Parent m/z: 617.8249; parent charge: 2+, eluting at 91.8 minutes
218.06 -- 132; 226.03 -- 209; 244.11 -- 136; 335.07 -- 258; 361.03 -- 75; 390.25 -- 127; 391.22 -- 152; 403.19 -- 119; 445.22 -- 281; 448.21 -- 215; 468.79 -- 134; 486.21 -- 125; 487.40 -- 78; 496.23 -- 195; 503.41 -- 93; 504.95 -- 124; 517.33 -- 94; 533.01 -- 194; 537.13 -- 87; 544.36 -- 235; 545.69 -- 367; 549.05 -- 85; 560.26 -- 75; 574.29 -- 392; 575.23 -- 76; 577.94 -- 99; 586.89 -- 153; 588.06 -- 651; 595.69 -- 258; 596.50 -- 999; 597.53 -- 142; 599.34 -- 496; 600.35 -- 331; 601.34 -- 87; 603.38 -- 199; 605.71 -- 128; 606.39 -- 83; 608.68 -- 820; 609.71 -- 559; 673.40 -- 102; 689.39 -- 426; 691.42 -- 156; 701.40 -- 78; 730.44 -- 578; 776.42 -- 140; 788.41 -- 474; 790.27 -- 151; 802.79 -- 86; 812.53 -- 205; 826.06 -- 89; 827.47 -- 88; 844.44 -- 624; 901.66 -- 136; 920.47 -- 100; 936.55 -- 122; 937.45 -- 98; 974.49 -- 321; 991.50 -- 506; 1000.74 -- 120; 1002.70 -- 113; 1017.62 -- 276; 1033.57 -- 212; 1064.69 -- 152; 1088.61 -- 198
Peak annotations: 218.06 y2, 445.22 y4, 544.36 y5, 673.40 y6, 730.44 y7, 844.44 y8, 991.50 y9, 496.23 y9²⁺, 545.69 y10²⁺, 244.11 b2, 391.22 b3, 691.42 b6, 790.27 b7, 1017.62 b9, 1088.61 b10, 827.47 y8-NH3, 974.49 y9-NH3, 226.03 b2-H2O, 608.68 precursor-H2O²⁺
Top candidate: (carb)-TVFNGEVNIAK
Estimated confidence: favoured
Other contenders: -

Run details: The sample derives from Bacillus subtilis subsp. subtilis str. 168. The sample: strain: 168 trp+; material: cells; extract: Lys-C digest; method: LTQ Orbitrap Elite, CID. Fragmentation mode: CID. Fragment tolerance: 0.5 m/z.